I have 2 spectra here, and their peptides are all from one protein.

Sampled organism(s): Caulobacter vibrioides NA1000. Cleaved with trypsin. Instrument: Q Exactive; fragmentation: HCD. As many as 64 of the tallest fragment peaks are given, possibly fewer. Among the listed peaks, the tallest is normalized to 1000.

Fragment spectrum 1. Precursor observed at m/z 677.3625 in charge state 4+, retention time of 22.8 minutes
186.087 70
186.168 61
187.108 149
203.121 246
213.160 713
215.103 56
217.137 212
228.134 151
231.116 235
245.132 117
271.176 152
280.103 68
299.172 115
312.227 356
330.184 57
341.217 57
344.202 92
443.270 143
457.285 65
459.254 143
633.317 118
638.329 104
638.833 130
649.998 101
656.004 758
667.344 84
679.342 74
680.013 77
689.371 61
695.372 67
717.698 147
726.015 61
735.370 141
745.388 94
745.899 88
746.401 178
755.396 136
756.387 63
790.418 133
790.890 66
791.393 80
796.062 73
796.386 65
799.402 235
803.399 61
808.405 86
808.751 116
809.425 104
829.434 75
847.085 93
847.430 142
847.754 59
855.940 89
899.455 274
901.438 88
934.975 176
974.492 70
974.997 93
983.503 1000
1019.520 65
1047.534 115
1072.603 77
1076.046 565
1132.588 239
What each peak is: 459.254 [y4] | 633.317 [y6 +SS] | 746.401 [y7 +L] | 735.370 [y13(2+)] | 799.402 [y14(2+) +Q] | 855.940 [y15(2+) +I] | 899.455 [y16(2+) +S] | 934.975 [y17(2+) +A] | 983.503 [y18(2+) +P] | 656.004 [y18(3+)] | 1047.534 [y20(2+) +GA] | 1076.046 [y21(2+) +G] | 717.698 [y21(3+)] | 1132.588 [y22(2+) +L] | 755.396 [y22(3+)] | 213.160 [b2 +IV] | 312.227 [b3 +V] | 443.270 [b4 +M] | 790.890 [y14-NH3(2+)] | 847.430 [y15-NH3(2+)] | 974.492 [y18-H2O(2+)] | 974.997 [y18-NH3(2+)] | 186.087 [int(GGA)] | 203.121 [int(VM-CO)] | 217.137 [int(ML-CO)] | 228.134 [int(LGG)] | 231.116 [int(VM)] | 245.132 [int(ML)] | 299.172 [int(LGGA)] | 330.184 [int(VVM)] | 344.202 [int(VML)] | 791.393 [y14-NH3(2+) 13C]
Sequence: IVVMLGGAPASIQTEERAHLSSPNTK (99%)

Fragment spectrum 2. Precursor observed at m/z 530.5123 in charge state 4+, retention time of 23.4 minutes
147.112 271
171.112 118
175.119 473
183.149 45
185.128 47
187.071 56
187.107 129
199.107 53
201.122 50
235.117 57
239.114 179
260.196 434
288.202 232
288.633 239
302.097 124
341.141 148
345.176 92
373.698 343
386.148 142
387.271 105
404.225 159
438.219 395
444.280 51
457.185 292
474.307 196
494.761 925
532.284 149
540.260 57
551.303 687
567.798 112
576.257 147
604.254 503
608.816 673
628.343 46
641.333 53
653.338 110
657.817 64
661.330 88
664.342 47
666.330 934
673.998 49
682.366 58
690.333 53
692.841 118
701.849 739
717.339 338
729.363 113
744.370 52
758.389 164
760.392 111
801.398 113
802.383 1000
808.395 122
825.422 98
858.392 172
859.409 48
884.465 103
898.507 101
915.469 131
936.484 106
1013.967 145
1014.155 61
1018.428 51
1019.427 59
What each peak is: 175.119 [y1 +R] | 404.225 [y4 +AGT] | 373.698 [y7(2+) +GRE] | 438.219 [y8(2+) +E] | 494.761 [y9(2+) +L] | 551.303 [y10(2+) +L] | 608.816 [y11(2+) +D] | 666.330 [y12(2+) +D] | 701.849 [y13(2+) +A] | 758.389 [y14(2+) +L] | 239.114 [b2 +TH] | 386.148 [b3 +M(+15.99)] | 457.185 [b4 +A] | 604.254 [b5 +F] | 717.339 [b6 +L] | 1018.428 [b9 +ADD] | 729.363 [y7-NH3] | 657.817 [y12-NH3(2+)] | 692.841 [y13-H2O(2+)] | 653.338 [b6-CH4SO] | 576.257 [a5] | 185.128 [int(LA)] | 187.071 [int(AD)] | 302.097 [int(ADD)] | 1019.427 [b9 13C]
Sequence: THM(+15.99)AFLADDLLEGREAGTR (99%)

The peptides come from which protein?
Aminopeptidase (CCNA_02933, A0A0H3CBT6).

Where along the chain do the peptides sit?
THMAFLADDLLEGREAGTR (58-76), IVVMLGGAPASIQTEERAHLSSPNTK (181-206).

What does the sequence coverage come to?
Of 571 residues, they cover 45 (8%).